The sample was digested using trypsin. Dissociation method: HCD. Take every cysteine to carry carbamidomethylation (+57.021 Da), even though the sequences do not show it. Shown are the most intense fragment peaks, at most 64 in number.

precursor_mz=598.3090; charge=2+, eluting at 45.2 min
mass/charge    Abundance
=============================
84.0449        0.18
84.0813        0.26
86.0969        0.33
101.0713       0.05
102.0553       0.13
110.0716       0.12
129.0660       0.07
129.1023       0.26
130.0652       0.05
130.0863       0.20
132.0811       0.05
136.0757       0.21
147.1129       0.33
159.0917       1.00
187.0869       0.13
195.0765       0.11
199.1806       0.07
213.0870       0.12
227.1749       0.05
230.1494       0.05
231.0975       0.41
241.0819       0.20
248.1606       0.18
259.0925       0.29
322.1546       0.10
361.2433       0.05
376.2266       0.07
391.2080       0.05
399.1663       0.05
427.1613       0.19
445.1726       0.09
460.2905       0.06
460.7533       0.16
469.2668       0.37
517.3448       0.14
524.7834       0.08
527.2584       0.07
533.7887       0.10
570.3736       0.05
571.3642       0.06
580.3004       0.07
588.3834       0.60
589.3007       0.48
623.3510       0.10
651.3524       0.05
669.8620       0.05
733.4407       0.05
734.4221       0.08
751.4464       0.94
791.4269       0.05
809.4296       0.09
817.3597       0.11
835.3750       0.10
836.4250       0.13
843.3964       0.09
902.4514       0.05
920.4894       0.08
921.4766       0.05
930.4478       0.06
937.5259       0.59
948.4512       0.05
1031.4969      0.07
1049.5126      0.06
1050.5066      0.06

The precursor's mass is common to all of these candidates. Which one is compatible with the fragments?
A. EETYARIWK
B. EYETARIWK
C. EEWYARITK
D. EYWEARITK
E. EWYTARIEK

C, namely EEWYARITK. Matched b and y ion counts: 6 for A, 3 for B, 15 for C, 9 for D and 3 for E.

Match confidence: confident, 99%
Peak labels:
84.0449	imm. E-H2O
84.0813	imm. K-NH3
86.0969	imm. L/I
102.0553	a1
129.1023	y1-H2O
130.0863	y1-NH3
136.0757	imm. Y
147.1129	y1
159.0917	imm. W
230.1494	y2-H2O
231.0975	a2
241.0819	b2-H2O
248.1606	y2
259.0925	b2
361.2433	y3
376.2266	y6++
391.2080	internal YAR
427.1613	b3-H2O
445.1726	b3
460.7533	y7-NH3++
469.2668	y7++
517.3448	y4
524.7834	y8-H2O++
533.7887	y8++
570.3736	y5-H2O
588.3834	y5
589.3007	precursor-H2O++
733.4407	y6-H2O
734.4221	y6-NH3
751.4464	y6
817.3597	b6-H2O
835.3750	b6
930.4478	b7-H2O
937.5259	y7
948.4512	b7
1031.4969	b8-H2O
1049.5126	b8
1050.5066	b8 isotope